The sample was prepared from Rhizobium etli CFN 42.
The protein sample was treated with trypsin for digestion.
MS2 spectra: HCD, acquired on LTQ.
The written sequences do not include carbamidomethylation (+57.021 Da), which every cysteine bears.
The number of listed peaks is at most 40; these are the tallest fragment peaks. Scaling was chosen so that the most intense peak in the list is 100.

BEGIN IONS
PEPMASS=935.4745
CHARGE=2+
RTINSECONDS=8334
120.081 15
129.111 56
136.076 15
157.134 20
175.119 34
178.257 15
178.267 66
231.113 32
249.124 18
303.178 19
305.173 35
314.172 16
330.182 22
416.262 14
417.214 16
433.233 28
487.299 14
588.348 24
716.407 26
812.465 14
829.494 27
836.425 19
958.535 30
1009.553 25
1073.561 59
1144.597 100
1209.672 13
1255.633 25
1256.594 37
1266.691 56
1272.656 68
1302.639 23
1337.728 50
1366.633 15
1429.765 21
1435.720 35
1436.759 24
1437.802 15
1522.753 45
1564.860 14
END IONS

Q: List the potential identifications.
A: FTVSYQADELQTALQR 99%

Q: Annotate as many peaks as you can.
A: y10 at 1144.597 | y11 at 1272.656 | y9 at 1073.561 | y13 at 1522.753 | y12 at 1435.720 | y1 at 175.119 | b2-H2O at 231.113 | y8 at 958.535 | y7 at 829.494 | y6 at 716.407 | y11-NH3 at 1255.633 | y5 at 588.348 | b3-H2O at 330.182 | y2 at 303.178 | b2 at 249.124 | b4-H2O at 417.214 | Imm-Y at 136.076 | Imm-F at 120.081 | y4 at 487.299 | y7-NH3 at 812.465 | y3 at 416.262

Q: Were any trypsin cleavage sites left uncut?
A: There are none.